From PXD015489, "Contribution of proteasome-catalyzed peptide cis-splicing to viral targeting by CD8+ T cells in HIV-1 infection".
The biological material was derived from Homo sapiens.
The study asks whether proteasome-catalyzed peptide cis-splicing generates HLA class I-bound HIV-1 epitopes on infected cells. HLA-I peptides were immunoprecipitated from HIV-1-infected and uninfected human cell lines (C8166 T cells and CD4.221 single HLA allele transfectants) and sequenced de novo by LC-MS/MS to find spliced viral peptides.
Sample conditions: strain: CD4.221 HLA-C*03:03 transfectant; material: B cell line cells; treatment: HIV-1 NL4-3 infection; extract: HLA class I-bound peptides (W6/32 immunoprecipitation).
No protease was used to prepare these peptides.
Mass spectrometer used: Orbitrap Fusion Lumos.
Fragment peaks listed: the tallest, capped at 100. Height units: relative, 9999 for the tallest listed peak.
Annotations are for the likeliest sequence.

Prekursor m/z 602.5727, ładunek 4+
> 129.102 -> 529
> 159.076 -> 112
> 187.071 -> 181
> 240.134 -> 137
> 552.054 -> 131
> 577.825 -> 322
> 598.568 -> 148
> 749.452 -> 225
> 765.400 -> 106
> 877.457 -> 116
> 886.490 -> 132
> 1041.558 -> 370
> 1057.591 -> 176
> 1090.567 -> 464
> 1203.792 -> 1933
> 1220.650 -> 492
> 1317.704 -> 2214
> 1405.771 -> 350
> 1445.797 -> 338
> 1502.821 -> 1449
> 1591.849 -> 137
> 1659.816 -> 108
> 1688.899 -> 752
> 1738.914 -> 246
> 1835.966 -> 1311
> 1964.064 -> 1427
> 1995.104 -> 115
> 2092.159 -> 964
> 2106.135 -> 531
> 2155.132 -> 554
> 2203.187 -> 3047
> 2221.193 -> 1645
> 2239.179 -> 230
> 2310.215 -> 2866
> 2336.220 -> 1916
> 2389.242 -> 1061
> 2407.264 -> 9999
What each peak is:
| m/z | ion |
|---|---|
| 749.452 | y6 |
| 1041.558 | y8 +YE |
| 577.825 | y9^2 +L |
| 1317.704 | y10 +Y |
| 1445.797 | y11 +K |
| 1502.821 | y12 +G |
| 1688.899 | y13 +W |
| 1835.966 | y14 +F |
| 1964.064 | y15 +K |
| 2092.159 | y16 +K |
| 2221.193 | y17 +E |
| 2336.220 | y18 +D |
| 187.071 | b2 +AD |
| 1090.567 | b9 |
| 2155.132 | b17 |
| 2203.187 | y17-H2O |
| 877.457 | b14-H2O^2 |
| 159.076 | a2 |
| 2407.264 | prec |
Match: ADEKKFWGKYLYEIARRHP (prob. 99%)
Mods: none
Theoretical neutral mass: 2406.2597 Da
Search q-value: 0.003
From protein: Albumin (ALB, P02769)
Neutral mass: 2406.262 Da
Residues the ladder does not order: Y12-E13, I14-R17, H18-P19